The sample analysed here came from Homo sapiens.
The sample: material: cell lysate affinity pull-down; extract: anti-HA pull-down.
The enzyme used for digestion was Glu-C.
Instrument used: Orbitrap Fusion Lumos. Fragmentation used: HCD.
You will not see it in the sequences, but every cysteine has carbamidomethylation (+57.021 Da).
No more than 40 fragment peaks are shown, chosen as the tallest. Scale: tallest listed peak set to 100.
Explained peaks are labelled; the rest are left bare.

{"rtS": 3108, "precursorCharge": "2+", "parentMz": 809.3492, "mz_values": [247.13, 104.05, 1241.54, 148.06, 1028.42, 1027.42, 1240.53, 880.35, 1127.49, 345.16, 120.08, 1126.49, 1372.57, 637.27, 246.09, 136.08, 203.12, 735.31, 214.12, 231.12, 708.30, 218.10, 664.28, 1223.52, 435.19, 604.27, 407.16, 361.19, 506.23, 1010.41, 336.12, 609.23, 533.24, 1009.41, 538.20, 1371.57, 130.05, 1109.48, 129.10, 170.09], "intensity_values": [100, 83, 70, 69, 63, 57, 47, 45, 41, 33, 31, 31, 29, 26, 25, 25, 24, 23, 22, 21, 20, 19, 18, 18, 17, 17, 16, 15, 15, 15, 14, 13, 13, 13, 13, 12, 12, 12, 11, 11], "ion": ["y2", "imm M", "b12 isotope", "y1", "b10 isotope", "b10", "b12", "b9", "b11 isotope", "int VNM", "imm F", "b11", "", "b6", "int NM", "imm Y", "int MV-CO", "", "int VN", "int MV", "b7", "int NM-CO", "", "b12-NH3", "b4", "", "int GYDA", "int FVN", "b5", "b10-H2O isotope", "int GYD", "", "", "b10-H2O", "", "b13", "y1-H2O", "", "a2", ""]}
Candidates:
- VGYDAMAGDFVNMVE (confidence 99%)
Mods: none
Formula: C70H104N16O24S2
Share of listed intensity explained: 87%
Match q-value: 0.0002
Measured neutral mass: 1616.684 Da
Residues whose order the peaks leave open: V1-D4, G8-D9